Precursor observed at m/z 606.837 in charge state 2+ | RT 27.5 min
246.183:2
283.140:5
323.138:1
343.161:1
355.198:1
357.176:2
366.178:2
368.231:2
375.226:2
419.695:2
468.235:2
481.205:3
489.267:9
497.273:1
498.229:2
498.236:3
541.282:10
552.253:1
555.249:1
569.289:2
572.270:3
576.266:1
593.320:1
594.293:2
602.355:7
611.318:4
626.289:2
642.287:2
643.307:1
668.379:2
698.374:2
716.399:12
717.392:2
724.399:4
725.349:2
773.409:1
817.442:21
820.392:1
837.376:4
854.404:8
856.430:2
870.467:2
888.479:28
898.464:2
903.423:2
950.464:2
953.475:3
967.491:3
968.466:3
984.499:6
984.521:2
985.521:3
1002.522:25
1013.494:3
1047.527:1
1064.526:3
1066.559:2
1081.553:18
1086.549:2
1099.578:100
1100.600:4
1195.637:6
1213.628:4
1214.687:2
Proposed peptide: IPNATNINEVK
Estimated confidence: near certain
Chemical formula: C52H89N15O18; Monoisotopic mass: 1211.6510 Da; Matched intensity: 73%; Neutral mass: 1211.659 Da; Order not shown by the fragments: none
Marked peaks:
246.183:2 y2
283.140:5 internal-PNA
323.138:1 unassigned
343.161:1 internal-NEV
355.198:1 unassigned
357.176:2 internal-INE
366.178:2 unassigned
368.231:2 unassigned
375.226:2 y3
419.695:2 unassigned
468.235:2 unassigned
481.205:3 unassigned
489.267:9 y4
497.273:1 b5
498.229:2 unassigned
498.236:3 internal-PNATN
541.282:10 y10-H2O 2+
552.253:1 unassigned
555.249:1 unassigned
569.289:2 unassigned
572.270:3 unassigned
576.266:1 unassigned
593.320:1 unassigned
594.293:2 b6-NH3
602.355:7 y5
611.318:4 b6
626.289:2 unassigned
642.287:2 unassigned
643.307:1 unassigned
668.379:2 unassigned
698.374:2 unassigned
716.399:12 y6
717.392:2 unassigned
724.399:4 b7
725.349:2 unassigned
773.409:1 unassigned
817.442:21 y7
820.392:1 unassigned
837.376:4 unassigned
854.404:8 unassigned
856.430:2 unassigned
870.467:2 y8-H2O
888.479:28 y8
898.464:2 unassigned
903.423:2 unassigned
950.464:2 b9-NH3
953.475:3 unassigned
967.491:3 b9
968.466:3 unassigned
984.499:6 unassigned
984.521:2 y9-H2O
985.521:3 unassigned
1002.522:25 y9
1013.494:3 unassigned
1047.527:1 unassigned
1064.526:3 unassigned
1066.559:2 b10
1081.553:18 y10-H2O
1086.549:2 unassigned
1099.578:100 y10
1100.600:4 unassigned
1195.637:6 unassigned
1213.628:4 unassigned
1214.687:2 unassigned

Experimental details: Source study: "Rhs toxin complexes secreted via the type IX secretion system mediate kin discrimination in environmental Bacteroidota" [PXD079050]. The sample originates from Chryseobacterium nematophagum. Recorded for this sample: material: culture supernatant (secreted proteins); time: overnight culture; extract: TCA precipitation. Protease used: trypsin. Analysis was carried out on timsTOF HT.